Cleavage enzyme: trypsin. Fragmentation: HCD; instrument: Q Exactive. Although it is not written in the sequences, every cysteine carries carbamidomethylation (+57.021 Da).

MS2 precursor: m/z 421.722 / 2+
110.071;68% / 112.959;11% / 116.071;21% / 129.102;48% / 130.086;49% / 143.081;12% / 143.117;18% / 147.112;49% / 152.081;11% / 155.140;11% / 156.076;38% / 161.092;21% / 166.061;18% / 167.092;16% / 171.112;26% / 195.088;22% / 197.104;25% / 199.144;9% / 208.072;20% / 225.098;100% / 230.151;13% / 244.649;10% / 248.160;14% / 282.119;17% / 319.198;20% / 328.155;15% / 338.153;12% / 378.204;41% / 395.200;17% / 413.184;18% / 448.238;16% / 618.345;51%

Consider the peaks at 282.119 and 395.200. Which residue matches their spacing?
Taking the difference yields 113.081, in agreement with leucine or isoleucine (L/I), residue mass 113.084.

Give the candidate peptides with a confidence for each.
SHGIEATK (confident, 99%)

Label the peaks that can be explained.
225.098	b2
110.071	imm H
618.345	y6
147.112	y1
130.086	y1-17
129.102	y1-18
378.204	y7(2+)
171.112	int(GI)
197.104	a2
195.088	int(HG)
319.198	y3
143.117	int(GI-28)
282.119	b3
395.200	b4
167.092	int(HG-28)
448.238	y4
248.160	y2
230.151	y2-18

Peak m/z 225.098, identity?
At m/z 225.098: b2, corresponding to the first 2 residues (SH), charge 1+.

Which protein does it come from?
T-complex protein 1 subunit epsilon (DASC09_047060, A0AAV5QS21, Saccharomycopsis crataegensis), residues 37 to 44.

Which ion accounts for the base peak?
Peak m/z 225.098 -> b2: the first 2 residues (SH), charge 1+.